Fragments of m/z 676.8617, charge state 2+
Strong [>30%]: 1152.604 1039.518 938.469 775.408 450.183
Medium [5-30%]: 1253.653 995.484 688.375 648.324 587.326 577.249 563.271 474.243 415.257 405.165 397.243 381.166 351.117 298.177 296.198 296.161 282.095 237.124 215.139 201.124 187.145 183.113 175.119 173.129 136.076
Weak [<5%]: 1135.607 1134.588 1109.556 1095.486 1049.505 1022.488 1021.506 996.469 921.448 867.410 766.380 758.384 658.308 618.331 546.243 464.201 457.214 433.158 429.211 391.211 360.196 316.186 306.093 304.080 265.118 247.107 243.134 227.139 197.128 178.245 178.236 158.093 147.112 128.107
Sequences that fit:
- VTLTYSTINNAR [high]
Modified residues: none | Formula: C58H97N17O20 | Bonds covered: 10 of 11 | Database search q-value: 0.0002 | Protein: 6-phosphogluconolactonase (LOC113503107, A0A7E5WIW6) | Location: 173-184 | Protein's organism: Trichoplusia ni | Measured neutral mass: 1351.709 Da | Residues the ladder does not order: N10-A11
Fragment ions: 175.119 = y1+ +R; 360.196 = y3+ +NA; 474.243 = y4+ +N; 587.326 = y5+ +I; 688.375 = y6+ +T; 775.408 = y7+ +S; 938.469 = y8+ +Y; 1039.518 = y9+ +T; 1152.604 = y10+ +L; 1253.653 = y11+ +T; 201.124 = b2+ +VT; 415.257 = b4+ +LT; 158.093 = y1-NH3+; 457.214 = y4-NH3+; 758.384 = y7-NH3+; 921.448 = y8-NH3+; 1021.506 = y9-H2O+; 1022.488 = y9-NH3+; 1134.588 = y10-H2O+; 183.113 = b2-H2O+; 296.198 = b3-H2O+; 397.243 = b4-H2O+; 173.129 = a2+; 187.145 = internal TL-CO; 197.128 = internal TL-H2O; 215.139 = internal TL; 237.124 = internal TY-CO; 247.107 = internal TY-H2O; 265.118 = internal TY; 298.177 = internal TLT-H2O; 316.186 = internal TLT; 136.076 = immonium Y

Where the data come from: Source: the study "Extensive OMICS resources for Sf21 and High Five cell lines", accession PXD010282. The study's record names Spodoptera frugiperda and Trichoplusia ni. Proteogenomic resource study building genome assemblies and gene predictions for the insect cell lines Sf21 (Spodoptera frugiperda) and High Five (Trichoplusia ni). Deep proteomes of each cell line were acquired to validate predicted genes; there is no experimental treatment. The sample: strain: High Five; material: cells; extract: tryptic peptides, high pH reversed-phase prefractionated; method: MaxQuant Andromeda peak list, HCD FTMS. The digest was prepared with trypsin. Charge deconvolution was applied to those fragments whose charge was readable.